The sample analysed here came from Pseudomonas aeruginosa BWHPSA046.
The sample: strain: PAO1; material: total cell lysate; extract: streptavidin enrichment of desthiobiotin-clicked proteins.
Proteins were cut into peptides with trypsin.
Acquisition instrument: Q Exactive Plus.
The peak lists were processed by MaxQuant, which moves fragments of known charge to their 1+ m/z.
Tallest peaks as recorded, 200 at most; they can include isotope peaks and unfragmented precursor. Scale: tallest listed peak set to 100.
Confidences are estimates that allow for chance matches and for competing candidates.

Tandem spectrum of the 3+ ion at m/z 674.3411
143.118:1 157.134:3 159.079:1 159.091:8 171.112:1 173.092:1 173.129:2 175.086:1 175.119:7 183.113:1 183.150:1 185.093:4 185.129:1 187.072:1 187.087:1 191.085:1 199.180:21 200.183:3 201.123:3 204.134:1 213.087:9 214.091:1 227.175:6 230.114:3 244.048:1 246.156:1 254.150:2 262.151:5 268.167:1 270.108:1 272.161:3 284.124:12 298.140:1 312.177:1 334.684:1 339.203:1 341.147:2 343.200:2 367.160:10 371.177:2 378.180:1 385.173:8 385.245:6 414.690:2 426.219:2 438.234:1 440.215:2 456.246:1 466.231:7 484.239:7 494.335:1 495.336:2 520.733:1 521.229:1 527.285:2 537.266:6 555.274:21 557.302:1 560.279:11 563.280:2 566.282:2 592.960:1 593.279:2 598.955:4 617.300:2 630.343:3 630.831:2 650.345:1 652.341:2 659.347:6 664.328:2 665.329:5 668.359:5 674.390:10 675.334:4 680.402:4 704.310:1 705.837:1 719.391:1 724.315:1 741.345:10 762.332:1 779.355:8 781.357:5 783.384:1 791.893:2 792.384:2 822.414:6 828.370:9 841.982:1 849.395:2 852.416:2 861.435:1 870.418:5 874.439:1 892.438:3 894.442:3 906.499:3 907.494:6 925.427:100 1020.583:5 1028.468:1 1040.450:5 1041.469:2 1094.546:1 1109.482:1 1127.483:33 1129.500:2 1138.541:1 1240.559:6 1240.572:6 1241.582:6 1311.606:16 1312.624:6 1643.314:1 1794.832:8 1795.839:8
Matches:
1) LLPDATVAISDPSWENHR [99%]
Modifications: none; Formula: C89H137N25O29; Explained intensity: 67%; Bond coverage: 15 of 17; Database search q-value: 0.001; Taxon: Pseudomonas aeruginosa
Assigned peaks: 925.427 (y7); 1127.483 (y9); 199.180 (a2); 555.274 (y4); 1311.606 (y11); 284.124 (int(PDA)); 741.345 (y5); 828.370 (y6); 213.087 (int(PD)); 385.173 (int(PDAT)); 1794.832 (y16); 159.091 (W immonium); 1795.839 (y16 13C); 175.119 (y1); 484.239 (int(PDATV)); 1312.624 (y11 13C); 385.245 (int(TVAI)); 227.175 (b2); 1241.582 (y10 13C); 1240.572 (y10); 1040.450 (y8); 598.955 (y16 3+); 185.093 (int(PS)); 201.123 (int(TV)); 157.134 (int(AI-CO)); 200.183 (a2 13C); 272.161 (int(ATV)); 426.219 (y3); 254.150 (int(ATV-H2O)); 414.690 (y6 2+); 173.129 (int(TV-CO)); 343.200 (int(ATVA)); 371.177 (y5 2+); 792.384 (y14 2+ 13C); 1041.469 (y8 13C); 849.395 (y15 2+); 791.893 (y14 2+); 183.113 (int(TV-H2O)); 187.072 (int(DA)); 520.733 (y8 2+); 171.112 (int(VA)); 521.229 (y8 2+ 13C); 185.129 (int(AI)); 143.118 (int(VA-CO)); 705.837 (y12 2+); 1109.482 (y9-H2O); 724.315 (y5-NH3); 783.384 (y14-NH3 2+); 214.091 (int(PD) 13C); 173.092 (int(AT)); 159.079 (int(DA-CO)); 312.177 (y2)